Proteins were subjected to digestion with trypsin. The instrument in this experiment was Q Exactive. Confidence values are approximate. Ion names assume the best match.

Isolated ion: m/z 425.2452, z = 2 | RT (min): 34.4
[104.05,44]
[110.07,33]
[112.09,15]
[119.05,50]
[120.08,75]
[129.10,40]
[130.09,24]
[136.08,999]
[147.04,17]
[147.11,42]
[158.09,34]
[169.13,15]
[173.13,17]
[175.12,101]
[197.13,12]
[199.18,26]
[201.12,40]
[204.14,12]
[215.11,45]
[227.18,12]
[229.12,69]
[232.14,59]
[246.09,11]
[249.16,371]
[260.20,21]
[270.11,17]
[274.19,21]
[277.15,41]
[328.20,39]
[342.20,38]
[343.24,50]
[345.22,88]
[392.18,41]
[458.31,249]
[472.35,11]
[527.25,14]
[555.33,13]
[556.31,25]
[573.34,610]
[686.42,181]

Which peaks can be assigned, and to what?
ion	m/z
y1	175.12
y2	232.14
y3	345.22
y4	458.31
y5	573.34
y6	686.42
b2	277.15
b3	392.18
y1-NH3	158.09
y2-NH3	215.11
y3-NH3	328.20
y5-H2O	555.33
y5-NH3	556.31
a2	249.16
internal LI-CO	199.18
internal LD-CO	201.12
internal LI	227.18
internal LD	229.12
internal LDL	342.20
R-NH3 immonium	112.09
Y immonium	136.08

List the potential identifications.
1) YLDLIGR (prob. 99%)

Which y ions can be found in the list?
y1, y2, y3, y4, y5 and y6.

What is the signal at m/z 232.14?
The ion y2 gives the peak at m/z 232.14; it corresponds to the last 2 residues (GR), charge 1+.